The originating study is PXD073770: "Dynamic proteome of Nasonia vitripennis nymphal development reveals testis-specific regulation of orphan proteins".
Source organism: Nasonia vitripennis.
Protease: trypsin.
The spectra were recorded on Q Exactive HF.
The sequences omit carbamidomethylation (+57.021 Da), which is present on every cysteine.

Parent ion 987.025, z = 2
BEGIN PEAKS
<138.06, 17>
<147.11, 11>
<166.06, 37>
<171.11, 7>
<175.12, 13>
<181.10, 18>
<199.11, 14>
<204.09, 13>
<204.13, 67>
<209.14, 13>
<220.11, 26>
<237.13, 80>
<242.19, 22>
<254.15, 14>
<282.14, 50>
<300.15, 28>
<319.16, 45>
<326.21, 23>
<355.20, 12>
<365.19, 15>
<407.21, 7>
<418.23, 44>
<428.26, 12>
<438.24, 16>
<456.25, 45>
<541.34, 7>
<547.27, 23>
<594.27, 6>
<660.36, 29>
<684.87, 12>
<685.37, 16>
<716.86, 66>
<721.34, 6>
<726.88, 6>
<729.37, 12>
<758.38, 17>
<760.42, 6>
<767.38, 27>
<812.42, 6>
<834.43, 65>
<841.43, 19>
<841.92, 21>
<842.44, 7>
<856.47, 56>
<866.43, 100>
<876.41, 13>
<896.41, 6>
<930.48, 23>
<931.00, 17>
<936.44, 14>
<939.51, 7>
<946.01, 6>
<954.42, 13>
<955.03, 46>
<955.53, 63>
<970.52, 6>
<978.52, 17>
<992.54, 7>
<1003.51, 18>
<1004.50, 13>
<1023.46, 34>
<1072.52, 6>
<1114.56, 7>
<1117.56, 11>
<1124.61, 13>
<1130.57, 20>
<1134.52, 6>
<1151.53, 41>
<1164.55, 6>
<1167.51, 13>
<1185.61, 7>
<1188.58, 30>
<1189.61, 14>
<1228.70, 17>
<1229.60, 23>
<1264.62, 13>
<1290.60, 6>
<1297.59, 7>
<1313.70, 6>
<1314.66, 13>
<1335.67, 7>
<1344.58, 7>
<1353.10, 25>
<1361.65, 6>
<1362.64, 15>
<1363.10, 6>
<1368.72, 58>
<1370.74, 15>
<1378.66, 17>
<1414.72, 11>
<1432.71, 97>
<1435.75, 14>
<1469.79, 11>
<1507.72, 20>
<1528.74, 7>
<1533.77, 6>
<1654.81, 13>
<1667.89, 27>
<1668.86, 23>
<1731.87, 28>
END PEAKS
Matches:
1. IKPTTPFGQM[Oxidation]PVLEVDGK - 0.99
Bonds covered: 14 of 17
From protein: glutathione transferase (100115470, A0A7M7TEH3)
Protein positions: 42-59
Marked peaks:
m/z 147.11: y1
m/z 204.13: y2
m/z 319.16: y3
m/z 418.23: y4
m/z 547.27: y5
m/z 660.36: y6
m/z 856.47: y8
m/z 1003.51: y9
m/z 1188.58: y11
m/z 1335.67: y12
m/z 1432.71: y13
m/z 716.86: y13++
m/z 1533.77: y14
m/z 767.38: y14++
m/z 1731.87: y16
m/z 866.43: y16++
m/z 930.48: y17++
m/z 242.19: b2
m/z 541.34: b5
m/z 970.52: b9
m/z 1117.56: b10
m/z 1313.70: b12
m/z 939.51: y9-CH4SO
m/z 1114.56: y10-NH3
m/z 1368.72: y13-CH4SO
m/z 1414.72: y13-H2O
m/z 758.38: y14-H2O++
m/z 834.43: y16-CH4SO++
m/z 955.03: parent-CH4SO++
m/z 978.52: parent-NH3++
m/z 282.14: int PTT-H2O
m/z 300.15: int PTT
m/z 955.53: parent-CH4SO++ iso1